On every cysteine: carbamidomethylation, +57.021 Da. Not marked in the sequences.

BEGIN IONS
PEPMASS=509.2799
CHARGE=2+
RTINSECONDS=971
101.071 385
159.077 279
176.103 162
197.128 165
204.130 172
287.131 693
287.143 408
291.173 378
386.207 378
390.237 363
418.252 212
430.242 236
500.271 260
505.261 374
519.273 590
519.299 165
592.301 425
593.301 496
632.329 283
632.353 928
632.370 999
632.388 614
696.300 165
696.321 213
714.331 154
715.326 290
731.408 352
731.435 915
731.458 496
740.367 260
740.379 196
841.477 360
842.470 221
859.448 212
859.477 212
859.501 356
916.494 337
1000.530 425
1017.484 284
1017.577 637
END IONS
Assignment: TGQVLEVSGK
Probability correct: 99%
Modified residues: none
Molecular formula: C43H76N12O16
Calculated monoisotopic mass: 1016.5502 Da
Bonds covered: 8 of 9
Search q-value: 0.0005
Marked peaks:
m/z 101.071: Q immonium
m/z 159.077: b2
m/z 204.130: y2
m/z 287.131: b3
m/z 291.173: y3
m/z 386.207: b4
m/z 390.237: y4
m/z 430.242: y8^2
m/z 500.271: parent-18^2
m/z 519.273: y5
m/z 632.353: y6
m/z 731.435: y7
m/z 841.477: y8-18
m/z 842.470: y8-17
m/z 859.477: y8
m/z 916.494: y9

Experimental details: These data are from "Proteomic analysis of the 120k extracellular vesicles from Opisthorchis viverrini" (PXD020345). The sample was obtained from Opisthorchis viverrini. The sample: material: 120k extracellular vesicles from adult worm excretory/secretory products; medium: RPMI 1640 with 1% glucose; extract: intravesicular cargo proteins (sonication release); fraction: gel slice 3. Cleavage enzyme: trypsin. Spectrometer: TripleTOF 6600.